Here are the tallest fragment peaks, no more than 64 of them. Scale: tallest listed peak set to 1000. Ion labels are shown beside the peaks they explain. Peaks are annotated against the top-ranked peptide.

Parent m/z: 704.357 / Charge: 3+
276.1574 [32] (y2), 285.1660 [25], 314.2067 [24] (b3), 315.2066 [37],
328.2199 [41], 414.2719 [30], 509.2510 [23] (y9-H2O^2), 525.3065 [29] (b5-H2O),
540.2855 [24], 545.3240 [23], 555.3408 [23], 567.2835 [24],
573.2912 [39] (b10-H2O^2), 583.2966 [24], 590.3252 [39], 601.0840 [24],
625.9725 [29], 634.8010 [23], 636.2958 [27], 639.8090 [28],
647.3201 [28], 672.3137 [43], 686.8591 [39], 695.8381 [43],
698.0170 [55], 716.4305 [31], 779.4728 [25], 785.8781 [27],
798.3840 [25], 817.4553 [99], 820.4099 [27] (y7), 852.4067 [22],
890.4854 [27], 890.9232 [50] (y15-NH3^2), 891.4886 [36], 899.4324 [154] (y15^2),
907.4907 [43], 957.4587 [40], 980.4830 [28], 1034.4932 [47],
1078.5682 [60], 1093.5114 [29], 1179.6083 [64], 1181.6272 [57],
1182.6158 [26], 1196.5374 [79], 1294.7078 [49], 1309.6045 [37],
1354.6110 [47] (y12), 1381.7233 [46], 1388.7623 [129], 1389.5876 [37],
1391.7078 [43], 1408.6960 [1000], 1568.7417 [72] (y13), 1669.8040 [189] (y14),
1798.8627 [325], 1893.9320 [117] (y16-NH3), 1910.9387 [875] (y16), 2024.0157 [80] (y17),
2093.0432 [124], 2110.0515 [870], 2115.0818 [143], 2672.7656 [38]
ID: SLIQTK[+86.0368]DFGSQEASKEEK
Confidence in the match: 40%

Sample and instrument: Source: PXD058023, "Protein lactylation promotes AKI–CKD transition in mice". The sample was obtained from Mus musculus. Sample details: material: kidney. Proteins were cut into peptides with trypsin. The experiment used timsTOF Pro as its mass spectrometer. Charge deconvolution was applied to those fragments whose charge was readable.